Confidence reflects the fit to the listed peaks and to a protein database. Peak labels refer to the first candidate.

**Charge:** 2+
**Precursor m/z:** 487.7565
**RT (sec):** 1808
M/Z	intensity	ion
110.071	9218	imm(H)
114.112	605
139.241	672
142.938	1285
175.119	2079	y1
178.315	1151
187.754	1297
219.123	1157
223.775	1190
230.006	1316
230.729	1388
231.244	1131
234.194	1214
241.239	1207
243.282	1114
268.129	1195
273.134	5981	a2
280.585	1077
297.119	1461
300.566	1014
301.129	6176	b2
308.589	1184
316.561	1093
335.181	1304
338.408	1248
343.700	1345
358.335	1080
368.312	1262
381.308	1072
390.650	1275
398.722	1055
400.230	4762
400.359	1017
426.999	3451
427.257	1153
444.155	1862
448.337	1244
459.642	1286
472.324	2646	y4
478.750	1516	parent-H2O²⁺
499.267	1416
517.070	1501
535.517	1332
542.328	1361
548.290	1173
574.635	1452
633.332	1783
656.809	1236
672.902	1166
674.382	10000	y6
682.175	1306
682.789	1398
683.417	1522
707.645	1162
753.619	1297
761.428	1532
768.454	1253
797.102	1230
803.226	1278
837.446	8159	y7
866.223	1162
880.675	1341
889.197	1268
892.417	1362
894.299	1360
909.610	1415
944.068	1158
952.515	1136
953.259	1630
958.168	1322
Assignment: HYSDVVVR
Estimated probability: 95%
Molecular formula: C43H67N13O13 | Calculated mass: 973.4981 Da | Intensity explained: 35% | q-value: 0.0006 | From protein: Citrate synthase (CHLRE_03g149100v5, A0A2K3DVJ7) | Protein positions: 461-468

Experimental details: The origin of the sample is Chlamydomonas reinhardtii. Recorded for this sample: material: soluble secretome of mating gametes; extract: SDS-PAGE gel slice, tryptic digest. Peptides were produced with trypsin as the protease. Recorded on Orbitrap Fusion.